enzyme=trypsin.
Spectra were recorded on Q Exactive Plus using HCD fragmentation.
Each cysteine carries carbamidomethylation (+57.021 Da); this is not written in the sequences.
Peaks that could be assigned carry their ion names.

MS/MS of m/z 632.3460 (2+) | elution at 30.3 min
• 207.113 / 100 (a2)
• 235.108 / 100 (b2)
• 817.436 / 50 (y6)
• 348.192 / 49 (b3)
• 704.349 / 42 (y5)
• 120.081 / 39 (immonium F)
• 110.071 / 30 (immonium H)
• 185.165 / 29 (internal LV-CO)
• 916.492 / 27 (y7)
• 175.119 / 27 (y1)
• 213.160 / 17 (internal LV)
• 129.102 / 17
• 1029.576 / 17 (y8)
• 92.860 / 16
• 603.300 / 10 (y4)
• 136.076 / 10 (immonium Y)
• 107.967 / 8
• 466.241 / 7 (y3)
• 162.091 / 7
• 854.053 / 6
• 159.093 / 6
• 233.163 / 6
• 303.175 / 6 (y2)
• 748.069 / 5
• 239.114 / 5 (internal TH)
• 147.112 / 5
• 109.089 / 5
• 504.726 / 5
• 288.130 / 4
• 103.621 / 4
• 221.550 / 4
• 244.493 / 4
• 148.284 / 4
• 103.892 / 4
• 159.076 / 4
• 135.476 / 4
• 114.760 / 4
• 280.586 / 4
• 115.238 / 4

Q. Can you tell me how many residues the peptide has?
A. The peptide has 10 residues.

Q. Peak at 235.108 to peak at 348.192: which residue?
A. The distance between the peaks is 113.084, which fits the residue mass of leucine or isoleucine (L/I), 113.084.

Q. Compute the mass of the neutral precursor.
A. 1262.677 Da, found by subtracting 1.00728 from the m/z and multiplying the difference by 2.

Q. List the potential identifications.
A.
- SFLVITHYQR | 0.99

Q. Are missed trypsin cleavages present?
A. It has none.